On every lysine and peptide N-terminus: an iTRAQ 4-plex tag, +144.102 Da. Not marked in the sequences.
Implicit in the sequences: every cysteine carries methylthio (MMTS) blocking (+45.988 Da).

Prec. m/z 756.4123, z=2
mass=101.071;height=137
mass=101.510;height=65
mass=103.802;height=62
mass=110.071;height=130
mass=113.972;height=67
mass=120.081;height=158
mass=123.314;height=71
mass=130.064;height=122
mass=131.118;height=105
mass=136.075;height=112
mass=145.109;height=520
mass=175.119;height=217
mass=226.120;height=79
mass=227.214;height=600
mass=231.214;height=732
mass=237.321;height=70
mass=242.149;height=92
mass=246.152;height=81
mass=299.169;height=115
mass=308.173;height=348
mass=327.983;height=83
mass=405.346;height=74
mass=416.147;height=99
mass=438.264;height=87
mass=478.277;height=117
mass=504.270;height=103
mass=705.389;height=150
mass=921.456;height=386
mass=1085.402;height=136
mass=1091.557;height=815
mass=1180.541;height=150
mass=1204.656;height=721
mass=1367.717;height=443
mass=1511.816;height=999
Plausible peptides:
  YIGLSEASASTIR (confident)
PTMs: only the fixed ones | Elemental formula: C63[13C]3H110N17[15N]O22 | Monoisotopic mass: 1510.8113 Da | Precursor mass error: -0.8 ppm | Backbone bonds with an ion: 6 of 12 | Measured neutral mass: 1510.810 Da | Order taken from the database: S5-E6, A7-I12
Ion assignments:
1511.816	p
1091.557	y11
1204.656	y12
145.109	cleaved tag
921.456	y9
308.173	b1
175.119	y1
705.389	y7
478.277	b3
136.075	immonium Y

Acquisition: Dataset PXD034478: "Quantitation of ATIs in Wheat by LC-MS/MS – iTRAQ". Organisms in this study: Triticum aestivum and Triticum turgidum subsp. durum. Protease: trypsin. Spectra were acquired on Q Exactive HF.